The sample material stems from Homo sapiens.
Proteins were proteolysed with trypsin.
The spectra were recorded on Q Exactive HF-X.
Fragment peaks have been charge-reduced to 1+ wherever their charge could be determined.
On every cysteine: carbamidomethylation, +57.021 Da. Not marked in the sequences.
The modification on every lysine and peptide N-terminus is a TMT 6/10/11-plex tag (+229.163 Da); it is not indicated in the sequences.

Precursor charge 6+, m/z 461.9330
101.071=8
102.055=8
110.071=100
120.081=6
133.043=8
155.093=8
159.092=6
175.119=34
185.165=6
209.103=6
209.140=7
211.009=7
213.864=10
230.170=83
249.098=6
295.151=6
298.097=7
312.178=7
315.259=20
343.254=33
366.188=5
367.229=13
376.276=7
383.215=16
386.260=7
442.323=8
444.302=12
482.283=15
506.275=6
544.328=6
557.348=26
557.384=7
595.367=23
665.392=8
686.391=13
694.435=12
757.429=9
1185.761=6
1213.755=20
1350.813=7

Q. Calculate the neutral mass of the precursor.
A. Computed: 2765.554 Da. Method: (m/z − 1.00728) × 6.

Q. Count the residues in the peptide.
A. 20 residues long.

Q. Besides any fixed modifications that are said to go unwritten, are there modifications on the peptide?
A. No, nothing to report.

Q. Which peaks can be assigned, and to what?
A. 175.119 y_1+, 312.178 y_2+, 383.215 y_3+, 482.283 y_4+, 595.367 y_5+, 694.435 y_6+, 343.254 b_1+, 442.323 b_2+, 557.348 b_3+, 686.391 b_4+, 757.429 b_5+, 1213.755 b_7+, 1350.813 b_8+, 295.151 y_2-NH3+, 366.188 y_3-NH3+, 315.259 a_1+, 1185.761 a_7+, 209.103 internal AH, 298.097 internal HC, 101.071 imm(Q), 102.055 imm(E), 110.071 imm(H), 133.043 imm(C(cam)), 230.170 whole tag

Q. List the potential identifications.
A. IVDEAVKHCPTVQHVLVAHR, probability 99%

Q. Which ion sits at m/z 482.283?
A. At m/z 482.283 the ion is y_4+, which denotes the last 4 residues (VAHR), charge 1+.

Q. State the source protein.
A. Acetyl-coenzyme A synthetase 2-like, mitochondrial (ACSS1, Q9NUB1), residues 234 to 253.